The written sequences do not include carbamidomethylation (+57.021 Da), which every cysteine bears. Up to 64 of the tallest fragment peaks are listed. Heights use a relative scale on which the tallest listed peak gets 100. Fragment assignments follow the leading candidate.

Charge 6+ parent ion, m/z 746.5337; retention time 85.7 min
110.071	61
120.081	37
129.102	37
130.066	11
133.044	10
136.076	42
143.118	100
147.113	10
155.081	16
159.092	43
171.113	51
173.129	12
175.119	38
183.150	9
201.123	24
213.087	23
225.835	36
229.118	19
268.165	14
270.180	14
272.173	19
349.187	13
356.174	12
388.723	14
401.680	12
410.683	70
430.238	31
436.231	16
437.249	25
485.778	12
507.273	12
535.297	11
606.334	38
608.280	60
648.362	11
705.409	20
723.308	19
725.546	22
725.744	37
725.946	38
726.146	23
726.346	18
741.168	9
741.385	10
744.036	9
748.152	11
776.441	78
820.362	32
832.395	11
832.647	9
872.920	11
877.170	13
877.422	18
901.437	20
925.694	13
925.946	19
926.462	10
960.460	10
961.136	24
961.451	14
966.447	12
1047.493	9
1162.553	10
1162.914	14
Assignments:
143.12,a2
776.44,b8
410.68,y7++
110.07,imm H
608.28,y5
171.11,b2
159.09,imm W
606.33,b6
175.12,y1
120.08,imm F
820.36,y7
430.24,y4-H2O
437.25,b9++
201.12,int VE-CO
213.09,int PD
705.41,b7
229.12,int VE
723.31,y6
155.08,int PG
436.23,int VAQH
388.72,b8++
270.18,b3
268.17,int VAP
349.19,int PPPG
485.78,b10++
356.17,int AHF
401.68,y7-H2O++
133.04,imm C(cam)
Best candidate: AVVAQHVAPPPGIVEIDSEKFACQWLNAHFEVNPDCSVSR
ID confidence: 90%
Close rivals: none found
Calculated mass: 4473.1634 Da
Error: -1.1 ppm
Matched intensity: 60%
Backbone bonds with an ion: 11 of 39
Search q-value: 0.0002
From protein: AT-rich interactive domain-containing protein 2 (ARID2, Q68CP9)
Species: Homo sapiens
Residues the ladder does not order: A1-V2, A4-H6, P11-N33, C36-S39

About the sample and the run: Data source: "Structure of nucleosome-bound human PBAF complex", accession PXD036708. Sampled organism(s): Homo sapiens. The sample: strain: Expi293F; material: purified recombinant PBAF complex bound to acetylated nucleosome; treatment: DSS cross-linking with ADP-BeF3. The protein sample was treated with trypsin for digestion. MS/MS on Q Exactive, fragmentation by HCD.